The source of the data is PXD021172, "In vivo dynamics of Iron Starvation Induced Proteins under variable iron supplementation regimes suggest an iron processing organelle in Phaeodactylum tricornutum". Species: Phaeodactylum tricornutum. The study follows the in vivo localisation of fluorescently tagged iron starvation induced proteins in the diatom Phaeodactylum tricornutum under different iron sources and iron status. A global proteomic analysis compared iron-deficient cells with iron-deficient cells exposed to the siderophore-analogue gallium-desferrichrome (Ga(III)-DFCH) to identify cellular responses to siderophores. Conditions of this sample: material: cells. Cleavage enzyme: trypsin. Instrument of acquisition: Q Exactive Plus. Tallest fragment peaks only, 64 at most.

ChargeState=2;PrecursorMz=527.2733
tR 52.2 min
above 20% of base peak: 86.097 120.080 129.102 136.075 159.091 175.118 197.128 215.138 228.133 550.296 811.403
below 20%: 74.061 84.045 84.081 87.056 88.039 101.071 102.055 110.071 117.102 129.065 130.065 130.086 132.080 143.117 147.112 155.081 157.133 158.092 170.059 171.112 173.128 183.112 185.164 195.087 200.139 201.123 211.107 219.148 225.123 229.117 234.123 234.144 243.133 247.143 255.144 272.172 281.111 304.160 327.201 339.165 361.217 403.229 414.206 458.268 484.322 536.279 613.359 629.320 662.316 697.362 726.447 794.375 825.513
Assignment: EINFFVER [99%]
Chemical formula: C49H72N12O14
Theoretical neutral mass: 1052.5291 Da
Explained intensity: 50%
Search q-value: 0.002
Taxon: Phaeodactylum tricornutum
Observed mass: 1052.532 Da
Order not shown by the fragments: E1-I2
What each peak is: 86.097 = imm L/I; 120.080 = imm F; 215.138 = a2; 175.118 = y1; 550.296 = y4; 811.403 = y6; 403.229 = y3; 87.056 = imm N; 697.362 = y5; 339.165 = b3-18; 211.107 = int VE-18; 102.055 = a1; 84.045 = imm E-18; 219.148 = int FV-28; 225.123 = b2-18; 201.123 = int VE-28; 243.133 = b2; 304.160 = y2; 158.092 = y1-17; 247.143 = int FV; 229.117 = int VE; 794.375 = y6-17
Probable co-eluting peptide: VQVLELVPR/2 at m/z 526.83, with 228.133 = b2; 272.172 = y2; 327.201 = b3; 484.322 = y4; 613.359 = y5; 726.447 = y6; 825.513 = y7